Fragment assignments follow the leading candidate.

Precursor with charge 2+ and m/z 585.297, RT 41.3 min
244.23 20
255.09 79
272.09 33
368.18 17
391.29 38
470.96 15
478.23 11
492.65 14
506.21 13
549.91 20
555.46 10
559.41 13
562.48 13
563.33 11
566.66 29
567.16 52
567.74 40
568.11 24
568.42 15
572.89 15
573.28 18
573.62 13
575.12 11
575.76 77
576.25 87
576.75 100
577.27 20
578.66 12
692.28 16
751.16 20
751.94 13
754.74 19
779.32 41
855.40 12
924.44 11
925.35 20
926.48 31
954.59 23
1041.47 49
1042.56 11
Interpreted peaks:
244.23 y2 +PK
391.29 y3 +F
506.21 y4 +D
692.28 y6 +VS
954.59 y8 +FD
1041.47 y9 +S
478.23 b4
779.32 b7 +VSD
926.48 b8 +F
576.25 p-H2O++
1042.56 y9 isotope
First choice: KSFDVSDFPK
Confidence: 99%
Modified residues: none
Molecular formula: C54H80N12O17
Calculated monoisotopic mass: 1168.5764 Da
Cleavages seen: 6 of 9
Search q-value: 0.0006
Precursor neutral mass: 1168.579 Da
Order not shown by the fragments: F3-D4, V5-S6, P9-K10

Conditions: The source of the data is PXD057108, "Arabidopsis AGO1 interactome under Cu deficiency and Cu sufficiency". Species of origin: Arabidopsis thaliana. Conditions of this sample: strain: Col-0; material: seedlings; time: 12 days growth; extract: Strep-Tactin affinity purification of TST-AGO1 complexes. Protease used: trypsin. Measured on Orbitrap Fusion (CID). The fragment scans are low resolution (about ±0.5 m/z).